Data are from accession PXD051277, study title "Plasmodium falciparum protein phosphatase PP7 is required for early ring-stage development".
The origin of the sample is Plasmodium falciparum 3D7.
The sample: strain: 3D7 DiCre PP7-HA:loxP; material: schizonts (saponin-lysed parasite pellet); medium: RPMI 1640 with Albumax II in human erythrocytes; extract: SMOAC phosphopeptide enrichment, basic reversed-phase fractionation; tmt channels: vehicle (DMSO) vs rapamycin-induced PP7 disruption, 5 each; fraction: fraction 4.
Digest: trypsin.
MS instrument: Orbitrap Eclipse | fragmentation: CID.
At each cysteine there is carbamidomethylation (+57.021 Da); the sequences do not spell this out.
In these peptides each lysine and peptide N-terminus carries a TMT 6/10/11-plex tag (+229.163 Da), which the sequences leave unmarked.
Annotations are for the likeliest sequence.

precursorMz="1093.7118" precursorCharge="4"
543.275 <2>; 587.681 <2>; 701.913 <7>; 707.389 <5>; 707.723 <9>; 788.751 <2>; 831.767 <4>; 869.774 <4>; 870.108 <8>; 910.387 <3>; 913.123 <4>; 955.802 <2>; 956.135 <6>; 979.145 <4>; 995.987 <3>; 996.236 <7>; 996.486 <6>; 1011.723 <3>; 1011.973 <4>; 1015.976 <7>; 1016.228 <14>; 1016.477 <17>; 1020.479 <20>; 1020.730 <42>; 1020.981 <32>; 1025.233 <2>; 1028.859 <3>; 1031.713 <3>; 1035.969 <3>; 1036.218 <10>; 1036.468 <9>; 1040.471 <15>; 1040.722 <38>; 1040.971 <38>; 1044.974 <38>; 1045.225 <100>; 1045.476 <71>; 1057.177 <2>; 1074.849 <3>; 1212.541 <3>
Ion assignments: -
Ranked matches: unidentified